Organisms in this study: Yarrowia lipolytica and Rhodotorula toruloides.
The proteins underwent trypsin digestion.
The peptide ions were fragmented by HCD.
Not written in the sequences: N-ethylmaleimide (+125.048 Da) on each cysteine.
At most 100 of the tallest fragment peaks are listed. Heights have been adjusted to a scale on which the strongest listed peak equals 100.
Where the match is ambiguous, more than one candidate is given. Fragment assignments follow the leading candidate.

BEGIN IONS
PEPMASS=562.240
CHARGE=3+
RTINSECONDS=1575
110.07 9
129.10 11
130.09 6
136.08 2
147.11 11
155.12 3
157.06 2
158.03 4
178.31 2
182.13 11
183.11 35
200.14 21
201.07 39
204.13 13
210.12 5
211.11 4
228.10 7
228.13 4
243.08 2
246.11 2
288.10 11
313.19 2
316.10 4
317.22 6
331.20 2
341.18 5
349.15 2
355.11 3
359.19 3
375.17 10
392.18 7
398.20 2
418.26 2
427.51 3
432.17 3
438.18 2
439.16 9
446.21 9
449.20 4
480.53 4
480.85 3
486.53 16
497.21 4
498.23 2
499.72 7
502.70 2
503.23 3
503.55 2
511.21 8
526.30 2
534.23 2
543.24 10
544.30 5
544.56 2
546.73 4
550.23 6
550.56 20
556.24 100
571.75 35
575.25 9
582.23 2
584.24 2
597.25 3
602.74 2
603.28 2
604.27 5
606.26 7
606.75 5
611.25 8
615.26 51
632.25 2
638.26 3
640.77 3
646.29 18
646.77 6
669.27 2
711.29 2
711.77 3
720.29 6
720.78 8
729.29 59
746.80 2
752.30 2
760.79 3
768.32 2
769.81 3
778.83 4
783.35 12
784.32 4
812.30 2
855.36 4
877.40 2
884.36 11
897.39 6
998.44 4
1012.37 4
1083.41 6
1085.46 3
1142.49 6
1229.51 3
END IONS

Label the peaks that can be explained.
y1: 147.11
y2: 375.17
y3: 446.21
y4: 575.25
y5: 646.29
y6: 783.35
y6^2: 392.18
y7: 897.39
y7^2: 449.20
y8: 998.44
y8^2: 499.72
y9: 1085.46
y9^2: 543.24
y10: 1142.49
y10^2: 571.75
y11: 1229.51
y11^2: 615.26
y12^2: 729.29
y12^3: 486.53
y13^2: 778.83
b2: 228.13
b13^2: 769.81
y1-H2O: 129.10
y1-NH3: 130.09
y9-H2O^2: 534.23
y11-H2O^2: 606.26
y11-NH3^2: 606.75
y12-H2O^2: 720.29
y12-NH3^2: 720.78
b2-H2O: 210.12
b2-NH3: 211.11
b3-H2O: 438.18
b3-NH3: 439.16
b5-H2O: 582.23
b6-H2O: 669.27
b8-H2O: 884.36
b9-H2O^2: 511.21
b10-H2O^2: 546.73
b11-H2O^2: 611.25
b12-H2O^2: 646.77
b13-H2O^2: 760.79
a2: 200.14
precursor-H2O^3: 556.24
int GST-H2O: 228.10
int GST: 246.11
int CS-CO: 288.10
int CS: 316.10
H immonium: 110.07

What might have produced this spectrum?
QVCSGSTNHAEACK 0.99